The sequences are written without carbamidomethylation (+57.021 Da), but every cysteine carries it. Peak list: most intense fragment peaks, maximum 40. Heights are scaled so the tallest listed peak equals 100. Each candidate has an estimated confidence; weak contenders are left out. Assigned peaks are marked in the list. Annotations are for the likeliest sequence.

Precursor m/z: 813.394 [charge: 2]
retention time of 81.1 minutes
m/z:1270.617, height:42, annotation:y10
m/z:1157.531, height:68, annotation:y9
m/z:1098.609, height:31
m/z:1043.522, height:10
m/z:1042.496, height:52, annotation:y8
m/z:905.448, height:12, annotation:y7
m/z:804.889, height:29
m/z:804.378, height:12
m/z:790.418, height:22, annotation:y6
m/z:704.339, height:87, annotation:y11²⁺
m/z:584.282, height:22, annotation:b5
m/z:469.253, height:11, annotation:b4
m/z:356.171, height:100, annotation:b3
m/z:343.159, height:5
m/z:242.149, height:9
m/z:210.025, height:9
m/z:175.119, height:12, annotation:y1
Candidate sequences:
* FAHLDHDTLTHYR, probability 0.75
* FAHIDHDTLTHYR, probability 0.25
These differ only by I and L, which have the same mass.
Neutral mass: 1624.773 Da

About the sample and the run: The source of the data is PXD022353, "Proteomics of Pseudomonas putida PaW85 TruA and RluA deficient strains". The sample comes from Pseudomonas putida KT2440. Recorded for this sample: strain: PaW85 (KT2440 isogenic); material: whole cells; genotype: rluA deletion; medium: M9 glucose + casamino acids; time: mid-log phase. The proteins were cleaved with trypsin. Instrument: LTQ Orbitrap XL.